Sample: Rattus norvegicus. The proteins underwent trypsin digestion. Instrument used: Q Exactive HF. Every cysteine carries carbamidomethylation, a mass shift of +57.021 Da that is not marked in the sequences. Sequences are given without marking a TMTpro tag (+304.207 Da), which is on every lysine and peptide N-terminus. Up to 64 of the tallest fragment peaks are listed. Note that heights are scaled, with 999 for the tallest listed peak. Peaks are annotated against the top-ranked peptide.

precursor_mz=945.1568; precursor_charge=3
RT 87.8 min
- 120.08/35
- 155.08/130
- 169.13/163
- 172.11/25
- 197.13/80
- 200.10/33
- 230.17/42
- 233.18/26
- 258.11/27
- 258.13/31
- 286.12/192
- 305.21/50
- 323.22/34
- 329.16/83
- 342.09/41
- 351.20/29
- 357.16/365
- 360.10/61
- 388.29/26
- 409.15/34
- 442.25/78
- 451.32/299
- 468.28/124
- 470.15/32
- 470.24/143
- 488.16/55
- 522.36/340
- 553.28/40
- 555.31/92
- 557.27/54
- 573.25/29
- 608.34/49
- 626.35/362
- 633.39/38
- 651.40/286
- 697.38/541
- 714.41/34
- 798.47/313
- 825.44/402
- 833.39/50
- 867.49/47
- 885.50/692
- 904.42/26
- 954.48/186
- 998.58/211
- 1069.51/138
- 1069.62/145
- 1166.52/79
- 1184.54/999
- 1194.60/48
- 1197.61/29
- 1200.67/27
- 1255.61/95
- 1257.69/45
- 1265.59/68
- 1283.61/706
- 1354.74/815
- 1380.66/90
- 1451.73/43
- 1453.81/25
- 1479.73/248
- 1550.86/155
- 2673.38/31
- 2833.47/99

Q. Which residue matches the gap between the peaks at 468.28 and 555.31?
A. A difference of 87.03 is observed; it matches serine (S), residue mass 87.03.

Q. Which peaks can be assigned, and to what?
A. y1 +K = 451.32, y2 +A = 522.36, y3 +E = 651.40, y4 +F = 798.47, y5 +S = 885.50, y6 +I = 998.58, y7 +A = 1069.62, y8 +M = 1200.67, y9 +G = 1257.69, y10 +P = 1354.74, y11 +V = 1453.81, y12 +P = 1550.86, b1 +Y = 468.28, b2 +S = 555.31, b3 +A = 626.35, b4 +A = 697.38, b5 +Q = 825.44, b6 +E = 954.48, b7 +D = 1069.51, b8 +D = 1184.54, b9 +V = 1283.61, b10 +P = 1380.66, b11 +V = 1479.73, y3-H2O = 633.39, y5-H2O = 867.49, b3-H2O = 608.34, b8-H2O = 1166.52, b9-H2O = 1265.59, a9 = 1255.61, a11 = 1451.73, parent = 2833.47, int PG = 155.08, int VP-CO = 169.13, int AQ-CO = 172.11, int VP = 197.13, int AQ = 200.10, int QE = 258.11, int PGM = 286.12, int EDD-H2O = 342.09, int PVPG = 351.20, int PGMA = 357.16, int EDD = 360.10, int PGMAI = 470.24, int QEDD = 488.16, int PVPGMA = 553.28, int PGMAIS = 557.27, imm. F = 120.08, whole tag = 305.21

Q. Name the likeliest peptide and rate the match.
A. YSAAQEDDVPVPGMAISFEAK
Estimated confidence: 0.99

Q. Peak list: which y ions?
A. y1, y2, y3, y4, y5, y6, y7, y8, y9, y10, y11 and y12.

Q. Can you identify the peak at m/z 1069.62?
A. The peak at m/z 1069.62 is assigned to y7, which represents the last 7 residues (AISFEAK), charge 1+.

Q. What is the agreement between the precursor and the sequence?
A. Taking 945.1573 as the calculated m/z, the error equals -0.5 ppm.